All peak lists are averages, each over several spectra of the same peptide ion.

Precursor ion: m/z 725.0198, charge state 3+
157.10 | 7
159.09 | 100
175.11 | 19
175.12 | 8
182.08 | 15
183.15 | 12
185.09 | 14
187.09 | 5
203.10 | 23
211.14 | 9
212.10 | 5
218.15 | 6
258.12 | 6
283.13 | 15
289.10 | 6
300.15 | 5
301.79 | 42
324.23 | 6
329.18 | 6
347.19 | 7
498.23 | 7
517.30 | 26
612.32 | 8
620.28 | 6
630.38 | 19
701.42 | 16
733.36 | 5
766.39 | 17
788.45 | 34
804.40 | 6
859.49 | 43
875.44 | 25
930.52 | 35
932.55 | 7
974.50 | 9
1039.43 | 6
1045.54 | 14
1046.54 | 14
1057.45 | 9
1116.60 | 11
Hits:
#1 TTADYVDAGYWAASAIK[Acetyl]EAK | 99%
PTMs: acetylation on K17
Elemental formula: C98H145N23O33
Theoretical neutral mass: 2172.0375 Da
Protein: Phosphoserine aminotransferase (serC, P23721)
Residues the ladder does not order: A3-Y10, A19-K20
Peak assignments: 159.09 is immonium W, 175.11 is a2, 185.09 is b2-H2O, 203.10 is b2, 218.15 is y2, 258.12 is internal WA, 300.15 is internal K[Acetyl]E, 329.18 is y3-H2O, 347.19 is y3, 517.30 is y4, 630.38 is y5, 701.42 is y6, 788.45 is y7, 859.49 is y8, 930.52 is y9, 1039.43 is b10-H2O, 1057.45 is b10, 1116.60 is y10

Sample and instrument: Sample origin: Escherichia coli. Fragment ions were generated by HCD.